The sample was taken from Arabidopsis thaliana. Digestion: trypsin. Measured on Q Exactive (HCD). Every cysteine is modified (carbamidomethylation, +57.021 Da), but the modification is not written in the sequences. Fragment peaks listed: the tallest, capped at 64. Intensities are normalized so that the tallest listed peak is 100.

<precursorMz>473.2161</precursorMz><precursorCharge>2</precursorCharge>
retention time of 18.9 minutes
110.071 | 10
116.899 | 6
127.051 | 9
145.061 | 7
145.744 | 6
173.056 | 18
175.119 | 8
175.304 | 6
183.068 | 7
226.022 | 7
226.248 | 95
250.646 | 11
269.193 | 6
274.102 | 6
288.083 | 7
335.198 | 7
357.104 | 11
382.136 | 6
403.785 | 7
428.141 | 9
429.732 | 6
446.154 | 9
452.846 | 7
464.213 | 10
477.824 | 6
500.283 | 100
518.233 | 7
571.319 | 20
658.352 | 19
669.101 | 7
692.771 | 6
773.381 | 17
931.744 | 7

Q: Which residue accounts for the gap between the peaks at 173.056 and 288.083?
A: gap=115.027; residue=aspartate (D); residue mass=115.027

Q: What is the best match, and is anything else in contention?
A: GDDSAPVER (confidence 99%)

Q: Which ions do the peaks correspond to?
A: [(500.28, "y4"), (571.32, "y5"), (658.35, "y6"), (173.06, "b2"), (773.38, "y7"), (357.10, "b4-H2O"), (250.65, "y4++"), (464.21, "parent-H2O++"), (428.14, "b5-H2O"), (446.15, "b5"), (175.12, "y1"), (288.08, "b3"), (145.06, "a2"), (274.10, "DSA internal")]

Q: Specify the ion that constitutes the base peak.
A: m/z 500.283: y4, the last 4 residues (PVER), charge 1+.

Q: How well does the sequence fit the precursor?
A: The expected m/z is 473.2172, making the error -2.4 ppm.

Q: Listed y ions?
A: y1, y4, y5, y6 and y7.